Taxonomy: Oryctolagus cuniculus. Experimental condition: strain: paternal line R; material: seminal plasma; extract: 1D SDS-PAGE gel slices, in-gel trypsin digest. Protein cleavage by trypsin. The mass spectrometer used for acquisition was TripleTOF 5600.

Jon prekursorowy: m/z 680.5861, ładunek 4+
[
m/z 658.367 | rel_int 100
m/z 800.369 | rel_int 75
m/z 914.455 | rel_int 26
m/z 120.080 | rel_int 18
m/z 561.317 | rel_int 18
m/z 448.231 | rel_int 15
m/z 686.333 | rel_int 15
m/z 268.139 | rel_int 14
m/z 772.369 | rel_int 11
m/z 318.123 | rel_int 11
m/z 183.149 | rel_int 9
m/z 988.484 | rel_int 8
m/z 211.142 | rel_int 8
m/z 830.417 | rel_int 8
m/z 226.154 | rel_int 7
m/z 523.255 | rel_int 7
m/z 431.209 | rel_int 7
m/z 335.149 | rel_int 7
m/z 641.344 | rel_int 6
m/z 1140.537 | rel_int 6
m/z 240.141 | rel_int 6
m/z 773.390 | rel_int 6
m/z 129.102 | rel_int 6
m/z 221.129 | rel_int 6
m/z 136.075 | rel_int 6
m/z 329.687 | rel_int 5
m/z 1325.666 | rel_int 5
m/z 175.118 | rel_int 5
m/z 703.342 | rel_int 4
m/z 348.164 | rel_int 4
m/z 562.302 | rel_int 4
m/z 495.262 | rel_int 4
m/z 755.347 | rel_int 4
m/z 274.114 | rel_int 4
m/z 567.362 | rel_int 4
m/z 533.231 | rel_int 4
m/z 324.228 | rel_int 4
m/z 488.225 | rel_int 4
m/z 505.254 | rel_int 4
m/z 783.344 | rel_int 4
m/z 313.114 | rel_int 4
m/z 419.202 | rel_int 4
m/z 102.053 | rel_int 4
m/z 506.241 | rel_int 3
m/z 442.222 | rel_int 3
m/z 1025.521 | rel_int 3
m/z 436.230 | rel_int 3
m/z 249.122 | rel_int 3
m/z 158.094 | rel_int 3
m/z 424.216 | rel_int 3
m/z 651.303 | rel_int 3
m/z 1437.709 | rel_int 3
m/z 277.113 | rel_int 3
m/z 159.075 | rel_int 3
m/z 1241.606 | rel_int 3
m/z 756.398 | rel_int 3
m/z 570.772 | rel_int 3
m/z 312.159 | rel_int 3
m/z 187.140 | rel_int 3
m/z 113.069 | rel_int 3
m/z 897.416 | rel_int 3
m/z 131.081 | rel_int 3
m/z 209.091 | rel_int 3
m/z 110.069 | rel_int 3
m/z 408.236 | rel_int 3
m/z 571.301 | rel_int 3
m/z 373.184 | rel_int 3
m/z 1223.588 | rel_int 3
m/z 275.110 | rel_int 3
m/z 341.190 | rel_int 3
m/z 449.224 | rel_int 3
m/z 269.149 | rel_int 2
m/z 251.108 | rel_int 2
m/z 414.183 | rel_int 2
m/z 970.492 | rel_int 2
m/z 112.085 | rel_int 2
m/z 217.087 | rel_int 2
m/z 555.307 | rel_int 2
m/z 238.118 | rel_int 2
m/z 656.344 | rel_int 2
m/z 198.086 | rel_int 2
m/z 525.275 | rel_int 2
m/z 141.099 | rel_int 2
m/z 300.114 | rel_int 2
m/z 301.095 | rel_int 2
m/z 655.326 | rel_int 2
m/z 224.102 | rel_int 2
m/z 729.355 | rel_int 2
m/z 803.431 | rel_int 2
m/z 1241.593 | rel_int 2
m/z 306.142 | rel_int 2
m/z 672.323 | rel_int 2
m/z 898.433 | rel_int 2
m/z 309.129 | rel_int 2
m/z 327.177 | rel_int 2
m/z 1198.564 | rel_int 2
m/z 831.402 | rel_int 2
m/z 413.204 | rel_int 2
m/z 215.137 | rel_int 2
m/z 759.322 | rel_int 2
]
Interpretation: (-17.03)-QRPASYNPKDTITFEGTGDPLLC(+57.02)R
Estimated probability: 99%
Close rivals: none in contention
Formula: C118H183N33O39S
Intensity explained: 74%
Bond coverage: 17 of 23
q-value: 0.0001
Species: Oryctolagus cuniculus
Explained peaks:
| m/z | ion |
|---|---|
| 102.053 | E immonium |
| 112.085 | R-NH3 immonium |
| 120.080 | F immonium |
| 131.081 | int AS-CO |
| 136.075 | Y immonium |
| 158.094 | y(1)-NH3 |
| 159.075 | int AS |
| 175.118 | y(1) |
| 183.149 | int PL-CO |
| 211.142 | int PL |
| 215.137 | int TI |
| 221.129 | int TF-CO |
| 226.154 | int PK |
| 240.141 | a(2) |
| 249.122 | int TF |
| 251.108 | b(2)-NH3 |
| 268.139 | b(2) |
| 318.123 | y(2)-NH3 |
| 324.228 | int PLL |
| 329.687 | y(5)^2 |
| 335.149 | y(2) |
| 348.164 | b(3)-NH3 |
| 408.236 | a(4) |
| 419.202 | b(4)-NH3 |
| 431.209 | y(3)-NH3 |
| 436.230 | b(4) |
| 448.231 | y(3) |
| 495.262 | a(5) |
| 505.254 | b(5)-H2O |
| 506.241 | b(5)-NH3 |
| 523.255 | b(5) |
| 533.231 | int PASYN |
| 555.307 | int PKDTI |
| 561.317 | y(4) |
| 570.772 | b(10)^2 |
| 641.344 | y(5)-NH3 |
| 658.367 | y(5) |
| 686.333 | b(6) |
| 772.369 | a(7) |
| 773.390 | y(6) |
| 783.344 | b(7)-NH3 |
| 800.369 | b(7) |
| 830.417 | y(7) |
| 897.416 | b(8) |
| 988.484 | y(9) |
| 1025.521 | b(9) |
| 1140.537 | b(10) |
| 1223.588 | b(11)-H2O |
| 1241.593 | b(11) |
| 1437.709 | b(13)-H2O |